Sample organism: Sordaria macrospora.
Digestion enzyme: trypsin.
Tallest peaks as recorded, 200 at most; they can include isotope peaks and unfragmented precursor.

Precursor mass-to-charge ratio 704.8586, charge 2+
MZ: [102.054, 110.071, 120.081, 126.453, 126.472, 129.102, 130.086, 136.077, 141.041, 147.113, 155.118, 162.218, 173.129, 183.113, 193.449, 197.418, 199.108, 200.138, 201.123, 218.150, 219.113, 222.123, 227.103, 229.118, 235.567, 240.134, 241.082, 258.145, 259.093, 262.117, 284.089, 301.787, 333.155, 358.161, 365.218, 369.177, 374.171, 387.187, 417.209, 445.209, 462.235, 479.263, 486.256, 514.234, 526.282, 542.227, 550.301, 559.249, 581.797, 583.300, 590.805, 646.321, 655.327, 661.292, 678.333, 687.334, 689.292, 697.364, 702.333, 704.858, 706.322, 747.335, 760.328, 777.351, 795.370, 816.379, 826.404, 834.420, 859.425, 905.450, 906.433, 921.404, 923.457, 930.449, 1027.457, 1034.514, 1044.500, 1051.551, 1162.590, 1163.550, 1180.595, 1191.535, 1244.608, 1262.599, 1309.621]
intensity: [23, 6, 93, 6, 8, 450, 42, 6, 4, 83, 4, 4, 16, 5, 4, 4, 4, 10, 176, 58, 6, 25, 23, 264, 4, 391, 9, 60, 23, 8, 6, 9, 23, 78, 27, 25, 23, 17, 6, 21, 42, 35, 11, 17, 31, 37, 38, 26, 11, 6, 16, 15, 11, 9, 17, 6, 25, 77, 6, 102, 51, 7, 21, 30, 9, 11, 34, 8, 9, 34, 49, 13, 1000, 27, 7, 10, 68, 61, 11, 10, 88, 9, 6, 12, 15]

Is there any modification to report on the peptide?
No, nothing to report.

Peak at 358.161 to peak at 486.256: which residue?
It works out to 128.095, which fits lysine (K) (residue mass 128.095).

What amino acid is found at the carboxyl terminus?
Lysine, K.

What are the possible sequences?
VEEKPEFANFAK
Confidence: firm, 99%

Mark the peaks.
mz,ion
102.054,E immonium
120.081,F immonium
129.102,y1-H2O
130.086,y1-NH3
147.113,y1
199.108,PE-CO internal
200.138,y2-H2O
201.123,a2
218.150,y2
219.113,FA internal
227.103,PE internal
229.118,b2
240.134,EK-H2O internal
241.082,EE-H2O internal
258.145,EK internal
259.093,EE internal
262.117,NF internal
333.155,FAN internal
358.161,b3
365.218,y3
369.177,EEK-H2O internal
374.171,PEF internal
387.187,EEK internal
445.209,PEFA internal
462.235,y8(2+)
479.263,y4
486.256,b4
514.234,b9-NH3(2+)
526.282,y9(2+)
550.301,y5
559.249,PEFAN internal
581.797,y10-H2O(2+)
583.300,b5
590.805,y10(2+)
646.321,y11-H2O(2+)
655.327,y11(2+)
697.364,y6
704.858,precursor(2+)
706.322,PEFANF internal
826.404,y7
859.425,b7
905.450,y8-H2O
906.433,y8-NH3
923.457,y8
930.449,b8
1027.457,b9-NH3
1034.514,y9-NH3
1044.500,b9
1051.551,y9
1162.590,y10-H2O
1180.595,y10
1244.608,b11-H2O
1262.599,b11
1309.621,y11

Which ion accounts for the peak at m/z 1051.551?
What appears at m/z 1051.551 is y9, namely the last 9 residues (KPEFANFAK), charge 1+.